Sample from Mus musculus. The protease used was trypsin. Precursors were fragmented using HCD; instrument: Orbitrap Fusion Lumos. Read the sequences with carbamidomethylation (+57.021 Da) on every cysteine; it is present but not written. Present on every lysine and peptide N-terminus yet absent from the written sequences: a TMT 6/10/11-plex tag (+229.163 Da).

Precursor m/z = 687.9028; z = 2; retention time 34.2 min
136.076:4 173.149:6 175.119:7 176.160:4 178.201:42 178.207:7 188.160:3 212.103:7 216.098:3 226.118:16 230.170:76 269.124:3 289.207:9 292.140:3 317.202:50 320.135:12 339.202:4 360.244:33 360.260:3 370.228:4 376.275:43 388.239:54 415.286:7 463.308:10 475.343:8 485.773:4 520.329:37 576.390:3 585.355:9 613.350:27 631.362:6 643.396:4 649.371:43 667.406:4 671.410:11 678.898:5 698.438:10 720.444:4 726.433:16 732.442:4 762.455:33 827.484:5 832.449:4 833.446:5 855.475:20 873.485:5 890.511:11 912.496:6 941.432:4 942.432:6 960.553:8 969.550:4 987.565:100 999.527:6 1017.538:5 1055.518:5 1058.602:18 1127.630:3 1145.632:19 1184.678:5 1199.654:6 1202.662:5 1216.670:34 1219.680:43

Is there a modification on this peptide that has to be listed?
Negative.

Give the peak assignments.
226.118 internal-PQ; 230.170 tag ion; 289.207 a(1); 317.202 b(1); 339.202 internal-PQI; 360.244 a(2); 370.228 b(2)-H2O; 376.275 y(1); 388.239 b(2); 463.308 y(2); 485.773 y(7)-NH3^2; 520.329 y(3); 585.355 a(4); 613.350 b(4); 631.362 y(4)-H2O; 649.371 y(4); 678.898 precursor-H2O^2; 698.438 a(5); 726.433 b(5); 762.455 y(5); 827.484 a(6); 855.475 b(6); 873.485 y(6)-NH3; 890.511 y(6); 912.496 b(7); 969.550 y(7)-H2O; 987.565 y(7); 999.527 b(8); 1058.602 y(8)

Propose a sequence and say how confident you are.
SAPQIEGSK (confident)

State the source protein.
WAS/WASL-interacting protein family member 3 (Wipf3, P0C7L0), residues 80 to 88.